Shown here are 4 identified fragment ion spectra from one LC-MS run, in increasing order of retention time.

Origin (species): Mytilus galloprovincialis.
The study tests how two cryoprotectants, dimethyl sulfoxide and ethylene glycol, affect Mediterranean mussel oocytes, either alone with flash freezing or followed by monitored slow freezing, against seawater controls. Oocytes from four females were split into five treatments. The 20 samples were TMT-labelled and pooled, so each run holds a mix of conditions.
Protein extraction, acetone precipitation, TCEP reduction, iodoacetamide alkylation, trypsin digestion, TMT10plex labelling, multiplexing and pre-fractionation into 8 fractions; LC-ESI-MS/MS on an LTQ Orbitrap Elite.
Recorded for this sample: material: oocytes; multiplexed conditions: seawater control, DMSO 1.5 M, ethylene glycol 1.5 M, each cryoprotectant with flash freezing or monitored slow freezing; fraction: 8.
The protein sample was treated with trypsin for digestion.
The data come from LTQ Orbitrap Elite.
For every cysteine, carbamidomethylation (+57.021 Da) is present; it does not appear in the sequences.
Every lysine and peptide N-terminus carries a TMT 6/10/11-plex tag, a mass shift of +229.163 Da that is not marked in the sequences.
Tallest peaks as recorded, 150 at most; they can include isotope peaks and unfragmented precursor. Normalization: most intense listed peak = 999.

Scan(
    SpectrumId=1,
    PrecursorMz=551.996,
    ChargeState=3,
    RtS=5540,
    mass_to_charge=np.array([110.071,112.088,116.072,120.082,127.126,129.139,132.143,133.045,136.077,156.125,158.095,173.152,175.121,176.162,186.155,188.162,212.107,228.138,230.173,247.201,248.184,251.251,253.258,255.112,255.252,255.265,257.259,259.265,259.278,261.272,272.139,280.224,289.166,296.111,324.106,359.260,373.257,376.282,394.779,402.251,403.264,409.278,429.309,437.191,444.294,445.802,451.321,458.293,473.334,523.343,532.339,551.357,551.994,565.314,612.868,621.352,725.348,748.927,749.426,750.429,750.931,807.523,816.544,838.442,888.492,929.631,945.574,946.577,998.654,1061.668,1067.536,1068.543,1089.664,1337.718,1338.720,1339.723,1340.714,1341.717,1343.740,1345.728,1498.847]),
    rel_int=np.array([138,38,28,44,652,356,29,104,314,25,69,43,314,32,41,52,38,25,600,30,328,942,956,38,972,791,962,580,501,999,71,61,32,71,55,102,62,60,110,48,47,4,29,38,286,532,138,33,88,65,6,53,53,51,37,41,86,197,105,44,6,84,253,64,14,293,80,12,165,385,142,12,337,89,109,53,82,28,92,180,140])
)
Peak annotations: {"175.121": "y1 +R", "289.166": "y2 +N", "402.251": "y3 +L", "565.314": "y4 +Y", "725.348": "y5 +C", "838.442": "y6 +L", "1067.536": "y9 +GTA", "373.257": "b3++ +KGT", "816.544": "b4 +A", "929.631": "b5 +L", "1089.664": "b6 +C", "158.095": "y1-NH3", "272.139": "y2-NH3", "1061.668": "a6", "551.994": "prec+++", "112.088": "immonium R-NH3", "133.045": "immonium C(cam)", "136.077": "immonium Y", "230.173": "whole tag", "127.126": "reporter ion", "129.139": "reporter ion", "1068.543": "y9 13C"}
Interpretation: KGTALCYLNR
Assignment confidence: fairly high
Formula: C67[13C]8H126N18[15N]2O19S; Precursor neutral mass: 1652.966 Da; Residues the ladder does not order: G2-T3

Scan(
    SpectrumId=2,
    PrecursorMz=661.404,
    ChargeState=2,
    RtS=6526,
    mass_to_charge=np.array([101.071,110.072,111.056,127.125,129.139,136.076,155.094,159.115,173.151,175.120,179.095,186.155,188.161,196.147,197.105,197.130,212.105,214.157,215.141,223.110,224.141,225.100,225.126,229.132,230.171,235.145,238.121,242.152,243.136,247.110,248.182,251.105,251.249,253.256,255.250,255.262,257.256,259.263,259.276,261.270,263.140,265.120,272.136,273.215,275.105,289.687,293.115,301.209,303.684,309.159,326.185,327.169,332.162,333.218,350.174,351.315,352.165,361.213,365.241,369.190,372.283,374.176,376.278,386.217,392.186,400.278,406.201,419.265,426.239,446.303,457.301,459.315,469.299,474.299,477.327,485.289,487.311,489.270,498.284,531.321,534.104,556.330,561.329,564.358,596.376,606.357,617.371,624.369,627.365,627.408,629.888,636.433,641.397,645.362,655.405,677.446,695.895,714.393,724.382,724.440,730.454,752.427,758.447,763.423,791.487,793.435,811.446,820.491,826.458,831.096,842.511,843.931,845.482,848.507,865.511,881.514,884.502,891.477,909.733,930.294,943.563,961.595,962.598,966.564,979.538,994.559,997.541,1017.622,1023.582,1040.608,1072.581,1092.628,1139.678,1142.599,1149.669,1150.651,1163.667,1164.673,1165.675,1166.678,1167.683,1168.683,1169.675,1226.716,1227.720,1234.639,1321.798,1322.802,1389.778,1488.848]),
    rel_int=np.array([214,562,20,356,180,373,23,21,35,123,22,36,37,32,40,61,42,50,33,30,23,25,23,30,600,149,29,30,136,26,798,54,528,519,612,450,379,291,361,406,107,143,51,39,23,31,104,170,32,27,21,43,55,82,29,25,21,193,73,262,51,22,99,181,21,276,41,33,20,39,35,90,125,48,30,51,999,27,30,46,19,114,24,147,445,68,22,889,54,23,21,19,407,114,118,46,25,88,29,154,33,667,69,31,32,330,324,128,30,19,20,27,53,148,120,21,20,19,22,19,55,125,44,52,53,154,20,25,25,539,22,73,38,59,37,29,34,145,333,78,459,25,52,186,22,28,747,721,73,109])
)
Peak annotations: {"376.278": "y1 +K", "477.327": "y2 +T", "564.358": "y3 +S", "677.446": "y4 +L", "791.487": "y5 +N", "848.507": "y6 +G", "961.595": "y7 +L", "361.213": "b1 +M", "474.299": "b2 +L", "531.321": "b3 +G", "645.362": "b4 +N", "758.447": "b5 +L", "845.482": "b6 +S", "459.315": "y2-H2O", "333.218": "a1", "446.303": "a2", "617.371": "a4", "730.454": "a5", "1321.798": "prec", "230.171": "whole tag", "127.125": "reporter ion", "129.139": "reporter ion", "962.598": "y7 13C", "1322.802": "prec 13C"}
Interpretation: MLGNLSTK
Assignment confidence: fairly high
Formula: C52[13C]8H106N12[15N]2O16S; Precursor neutral mass: 1320.793 Da; Residues the ladder does not order: none

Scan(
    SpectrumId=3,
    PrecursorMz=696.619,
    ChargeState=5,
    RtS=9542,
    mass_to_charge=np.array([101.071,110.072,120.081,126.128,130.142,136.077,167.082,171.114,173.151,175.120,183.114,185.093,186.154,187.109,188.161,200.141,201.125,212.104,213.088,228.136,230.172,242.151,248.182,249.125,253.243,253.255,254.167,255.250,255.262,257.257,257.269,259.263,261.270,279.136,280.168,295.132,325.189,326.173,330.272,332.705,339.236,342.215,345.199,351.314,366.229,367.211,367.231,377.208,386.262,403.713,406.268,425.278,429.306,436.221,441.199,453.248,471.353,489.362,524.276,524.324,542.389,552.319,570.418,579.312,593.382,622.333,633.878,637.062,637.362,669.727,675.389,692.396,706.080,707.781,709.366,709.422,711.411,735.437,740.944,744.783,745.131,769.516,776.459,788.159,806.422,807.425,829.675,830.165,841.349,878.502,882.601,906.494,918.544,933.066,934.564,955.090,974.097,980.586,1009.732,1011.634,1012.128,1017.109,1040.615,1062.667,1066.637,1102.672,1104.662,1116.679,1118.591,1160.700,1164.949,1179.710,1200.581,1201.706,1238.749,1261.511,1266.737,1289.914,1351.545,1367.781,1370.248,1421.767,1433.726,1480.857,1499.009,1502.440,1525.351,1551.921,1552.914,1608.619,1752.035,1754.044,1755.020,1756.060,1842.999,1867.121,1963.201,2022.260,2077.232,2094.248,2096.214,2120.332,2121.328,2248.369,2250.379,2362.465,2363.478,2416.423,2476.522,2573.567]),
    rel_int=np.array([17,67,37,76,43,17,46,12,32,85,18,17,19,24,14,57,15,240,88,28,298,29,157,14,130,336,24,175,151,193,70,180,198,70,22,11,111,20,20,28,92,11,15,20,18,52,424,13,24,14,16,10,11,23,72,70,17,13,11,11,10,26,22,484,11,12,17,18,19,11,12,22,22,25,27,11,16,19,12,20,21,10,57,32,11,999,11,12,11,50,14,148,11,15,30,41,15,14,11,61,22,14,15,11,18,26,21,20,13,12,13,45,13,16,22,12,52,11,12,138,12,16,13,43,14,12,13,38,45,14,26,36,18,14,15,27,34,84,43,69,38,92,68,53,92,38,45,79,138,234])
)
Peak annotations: {"175.120": "y1 +R", "622.333": "y5", "709.366": "y6 +S", "1179.710": "y8 +LK", "1266.737": "y9 +S", "633.878": "y9++", "1367.781": "y10 +T", "740.944": "y11++ +L", "1551.921": "y12 +A", "776.459": "y12++", "955.090": "y13++ +K", "637.062": "y13+++", "2022.260": "y14 +I", "1011.634": "y14++", "707.781": "y15+++ +V", "2362.465": "y17 +LQ", "788.159": "y17+++", "2476.522": "y18 +N", "2573.567": "y19 +P", "367.231": "b1 +H", "579.312": "b3 +PD", "692.396": "b4 +I", "807.425": "b5 +D", "906.494": "b6 +V", "675.389": "y10-H2O++", "1116.679": "y16-NH3++", "2094.248": "b15-H2O", "339.236": "a1", "878.502": "a6", "183.114": "SL-H2O internal", "185.093": "PD-CO internal", "200.141": "NL-CO internal", "201.125": "SL internal", "212.104": "PN internal", "213.088": "PD internal", "228.136": "NL internal", "242.151": "LQ internal", "325.189": "PNL internal", "326.173": "PDI internal", "429.306": "KA internal", "441.199": "PDID internal", "453.248": "PNLQ internal", "471.353": "IK internal", "542.389": "IKA internal", "552.319": "PNLQV internal", "570.418": "VIK internal", "101.071": "immonium Q", "110.072": "immonium H", "136.077": "immonium Y", "230.172": "whole tag", "126.128": "reporter ion", "130.142": "reporter ion", "1012.128": "y14++ 13C", "1552.914": "y12 13C", "2363.478": "y17 13C"}
Interpretation: HPDIDVPNLQVIKALTSLKSQGYVR
Assignment confidence: high
Formula: C149[13C]12H267N38[15N]3O43; Precursor neutral mass: 3478.059 Da; Residues the ladder does not order: P2-D3, L9-Q10, L18-K19, Q21-V24

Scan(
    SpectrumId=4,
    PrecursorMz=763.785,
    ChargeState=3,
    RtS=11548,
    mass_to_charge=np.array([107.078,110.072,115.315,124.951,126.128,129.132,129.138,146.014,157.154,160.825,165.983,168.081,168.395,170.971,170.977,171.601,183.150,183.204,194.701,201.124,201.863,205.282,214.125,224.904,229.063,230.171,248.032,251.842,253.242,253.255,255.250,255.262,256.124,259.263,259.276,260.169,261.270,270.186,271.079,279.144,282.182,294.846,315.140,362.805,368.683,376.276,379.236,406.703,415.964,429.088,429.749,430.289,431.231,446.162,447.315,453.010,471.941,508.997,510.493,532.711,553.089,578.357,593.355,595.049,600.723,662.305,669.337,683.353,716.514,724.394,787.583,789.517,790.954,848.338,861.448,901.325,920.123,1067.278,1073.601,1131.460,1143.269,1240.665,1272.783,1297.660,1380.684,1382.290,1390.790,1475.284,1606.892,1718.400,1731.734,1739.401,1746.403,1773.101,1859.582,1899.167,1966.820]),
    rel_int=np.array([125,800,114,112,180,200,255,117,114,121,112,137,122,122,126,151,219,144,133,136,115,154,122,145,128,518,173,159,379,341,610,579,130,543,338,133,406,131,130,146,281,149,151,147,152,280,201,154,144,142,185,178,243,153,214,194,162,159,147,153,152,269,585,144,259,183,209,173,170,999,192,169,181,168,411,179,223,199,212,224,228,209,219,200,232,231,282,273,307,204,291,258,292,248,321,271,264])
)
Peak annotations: {"376.276": "y1 +K", "447.315": "y2 +A", "578.357": "y3 +M", "430.289": "b2 +IS", "593.355": "b3 +Y", "724.394": "b4 +M", "861.448": "b5 +H", "431.231": "b5++", "1073.601": "b7 +LV", "110.072": "immonium H", "230.171": "whole tag", "126.128": "reporter ion", "129.132": "reporter ion", "129.138": "reporter ion"}
Interpretation: ISYMHLVPPLALFMAK
Assignment confidence: high
Formula: C104[13C]8H179N21[15N]2O23S2; Precursor neutral mass: 2288.333 Da; Residues the ladder does not order: I1-S2, L6-V7, P8-F13